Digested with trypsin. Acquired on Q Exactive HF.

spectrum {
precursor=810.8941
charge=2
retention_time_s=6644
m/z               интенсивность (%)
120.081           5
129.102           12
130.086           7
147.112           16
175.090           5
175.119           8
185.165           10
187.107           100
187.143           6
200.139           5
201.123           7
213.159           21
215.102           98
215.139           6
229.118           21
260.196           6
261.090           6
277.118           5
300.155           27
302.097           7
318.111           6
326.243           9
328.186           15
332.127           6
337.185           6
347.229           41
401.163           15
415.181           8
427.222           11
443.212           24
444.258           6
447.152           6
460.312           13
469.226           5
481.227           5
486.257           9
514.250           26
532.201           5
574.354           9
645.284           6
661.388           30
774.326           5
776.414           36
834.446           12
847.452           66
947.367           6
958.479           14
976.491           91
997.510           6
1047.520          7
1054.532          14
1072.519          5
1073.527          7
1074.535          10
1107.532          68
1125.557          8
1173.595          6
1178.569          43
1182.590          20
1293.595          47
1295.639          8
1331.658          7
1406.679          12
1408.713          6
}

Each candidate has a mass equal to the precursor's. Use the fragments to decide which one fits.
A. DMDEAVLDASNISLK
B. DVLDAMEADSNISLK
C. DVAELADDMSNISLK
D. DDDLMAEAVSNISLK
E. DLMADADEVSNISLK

Answer: B
Matching b and y ions: 8 for A, 19 for B, 9 for C, 6 for D and 7 for E.

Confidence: secure
Assigned peaks: 129.10 = y1-H2O, 130.09 = y1-NH3, 147.11 = y1, 187.11 = a2, 201.12 = internal IS, 215.10 = b2, 229.12 = internal LD, 260.20 = y2, 261.09 = internal ME, 300.16 = internal LDA, 318.11 = internal DAM, 328.19 = b3, 332.13 = internal AME, 347.23 = y3, 443.21 = b4, 447.15 = internal DAME, 460.31 = y4, 486.26 = a5, 514.25 = b5, 574.35 = y5, 645.28 = b6, 661.39 = y6, 774.33 = b7, 776.41 = y7, 847.45 = y8, 958.48 = y9-H2O, 976.49 = y9, 1107.53 = y10, 1178.57 = y11, 1293.60 = y12, 1406.68 = y13
Probable second peptide in the scan: IVILGAGYGGLMTVTR [z=2] - 175.12 = y1, 213.16 = b2, 326.24 = b3, 834.45 = y8, 997.51 = y9, 1054.53 = y10, 1182.59 = y12